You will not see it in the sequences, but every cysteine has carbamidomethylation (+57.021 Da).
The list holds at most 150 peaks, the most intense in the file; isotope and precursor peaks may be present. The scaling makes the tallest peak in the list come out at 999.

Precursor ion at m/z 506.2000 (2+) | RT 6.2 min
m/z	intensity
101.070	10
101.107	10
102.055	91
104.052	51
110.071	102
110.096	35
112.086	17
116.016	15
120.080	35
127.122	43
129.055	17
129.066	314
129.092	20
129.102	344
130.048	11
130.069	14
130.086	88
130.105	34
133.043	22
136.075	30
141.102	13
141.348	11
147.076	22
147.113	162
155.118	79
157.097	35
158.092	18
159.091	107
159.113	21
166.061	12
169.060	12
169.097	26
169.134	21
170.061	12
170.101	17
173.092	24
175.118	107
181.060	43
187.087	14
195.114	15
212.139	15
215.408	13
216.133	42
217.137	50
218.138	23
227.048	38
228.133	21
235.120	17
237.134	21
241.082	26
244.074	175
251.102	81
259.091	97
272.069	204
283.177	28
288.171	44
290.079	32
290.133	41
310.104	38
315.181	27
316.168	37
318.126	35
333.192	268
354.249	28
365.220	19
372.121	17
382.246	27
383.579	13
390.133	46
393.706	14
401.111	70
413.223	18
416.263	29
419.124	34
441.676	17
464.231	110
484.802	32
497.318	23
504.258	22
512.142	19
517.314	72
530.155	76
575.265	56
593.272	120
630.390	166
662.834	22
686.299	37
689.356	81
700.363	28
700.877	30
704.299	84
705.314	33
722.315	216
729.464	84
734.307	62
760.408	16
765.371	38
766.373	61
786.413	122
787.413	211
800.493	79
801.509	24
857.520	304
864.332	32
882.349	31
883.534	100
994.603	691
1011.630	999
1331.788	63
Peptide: ECEEMWK (confidence 99%)
Calculated mass: 1010.3838 Da
Cleavages seen: 6 of 6
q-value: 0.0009
Precursor neutral mass: 1010.385 Da
Order taken from the database: none
Ions assigned:
147.113 y1
333.192 y2
464.231 y3
593.272 y4
722.315 y5
882.349 y6
441.676 y6^2
290.079 b2
419.124 b3
129.102 y1-H2O
130.086 y1-NH3
315.181 y2-H2O
316.168 y2-NH3
575.265 y4-H2O
704.299 y5-H2O
864.332 y6-H2O
272.069 b2-H2O
401.111 b3-H2O
530.155 b4-H2O
102.055 a1
372.121 int EEM-H2O
390.133 int EEM
101.107 imm(K)
104.052 imm(M)
133.043 imm(C(cam))
159.091 imm(W)

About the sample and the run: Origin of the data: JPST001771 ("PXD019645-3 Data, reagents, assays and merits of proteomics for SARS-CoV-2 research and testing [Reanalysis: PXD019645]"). Sample details: material: cells. The sample was digested using trypsin. Instrument = Orbitrap Fusion Lumos.